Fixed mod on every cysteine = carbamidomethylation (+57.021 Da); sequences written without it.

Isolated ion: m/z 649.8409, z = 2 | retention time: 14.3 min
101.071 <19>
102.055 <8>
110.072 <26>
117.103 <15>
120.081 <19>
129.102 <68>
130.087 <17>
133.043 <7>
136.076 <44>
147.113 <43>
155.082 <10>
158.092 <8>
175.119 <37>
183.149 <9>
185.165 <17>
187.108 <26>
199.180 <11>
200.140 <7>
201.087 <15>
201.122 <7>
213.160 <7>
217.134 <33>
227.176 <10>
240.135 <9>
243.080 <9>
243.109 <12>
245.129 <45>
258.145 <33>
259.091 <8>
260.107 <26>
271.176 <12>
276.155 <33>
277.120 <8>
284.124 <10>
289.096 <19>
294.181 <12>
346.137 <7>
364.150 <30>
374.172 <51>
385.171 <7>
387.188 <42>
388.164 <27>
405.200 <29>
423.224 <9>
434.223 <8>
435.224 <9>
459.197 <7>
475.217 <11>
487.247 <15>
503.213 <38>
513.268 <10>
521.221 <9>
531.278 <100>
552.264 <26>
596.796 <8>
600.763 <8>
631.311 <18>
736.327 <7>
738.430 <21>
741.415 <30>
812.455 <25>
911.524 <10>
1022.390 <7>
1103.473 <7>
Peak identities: y1 147.11; y4 434.22; y5 531.28; y7 741.42; y8 812.46; y9 911.52; b2 260.11; b3 388.16; y1-H2O 129.10; y1-NH3 130.09; y5-H2O 513.27; PGE internal 284.12; PGET internal 385.17; immonium Q 101.07; immonium E 102.06; immonium C(cam) 133.04
Suggested sequence: VCQVAPIPGETK
Match confidence: 90%
Other candidates: VCQVAPIPGTEK, 5%
Modified residues: only the fixed ones; Elemental formula: C56H95N15O18S; Calculated mass: 1297.6700 Da; Matched intensity: 33%; Species: Saccharomyces cerevisiae; Observed mass: 1297.667 Da; Stretches of unproven order: V1-C2, P6-I7, G9-T11

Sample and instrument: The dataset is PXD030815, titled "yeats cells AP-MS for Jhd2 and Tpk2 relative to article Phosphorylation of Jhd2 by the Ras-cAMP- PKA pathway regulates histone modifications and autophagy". The analysed material came from Saccharomyces cerevisiae. Experimental condition: material: affinity-purified protein complexes from cell lysate; medium: YPD rich medium; time: grown to OD600 1.0; extract: anti-FLAG or IgG bead affinity purification, on-bead trypsin digest. Protease used: trypsin. Spectra from Q Exactive HF, fragmentation method HCD.